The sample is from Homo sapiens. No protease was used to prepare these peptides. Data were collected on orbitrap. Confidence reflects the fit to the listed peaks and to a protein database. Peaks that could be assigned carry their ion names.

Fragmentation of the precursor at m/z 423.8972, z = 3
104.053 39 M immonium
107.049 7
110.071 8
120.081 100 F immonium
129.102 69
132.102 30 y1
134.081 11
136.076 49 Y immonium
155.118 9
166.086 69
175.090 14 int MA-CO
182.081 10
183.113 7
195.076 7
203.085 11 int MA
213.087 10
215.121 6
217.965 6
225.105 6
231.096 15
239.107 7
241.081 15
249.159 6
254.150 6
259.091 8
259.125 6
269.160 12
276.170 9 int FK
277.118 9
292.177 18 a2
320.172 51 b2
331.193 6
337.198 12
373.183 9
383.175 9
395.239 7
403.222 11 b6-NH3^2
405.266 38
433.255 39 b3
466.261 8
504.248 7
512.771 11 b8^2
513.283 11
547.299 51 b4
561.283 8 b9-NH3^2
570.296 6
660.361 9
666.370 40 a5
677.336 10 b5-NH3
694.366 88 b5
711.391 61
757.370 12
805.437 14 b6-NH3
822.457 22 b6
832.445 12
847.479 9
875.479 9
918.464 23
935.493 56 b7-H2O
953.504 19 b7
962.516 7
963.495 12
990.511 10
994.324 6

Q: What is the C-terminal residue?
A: Residue: leucine or isoleucine (L/I).

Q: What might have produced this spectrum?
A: RYINFKMANL
Probability: 0.99
Other candidates: none close

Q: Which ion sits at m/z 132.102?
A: The ion at m/z 132.102 is y1, corresponding to the last residue (L), charge 1+.

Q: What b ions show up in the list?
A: b2, b3, b4, b5, b6, b7 and b8.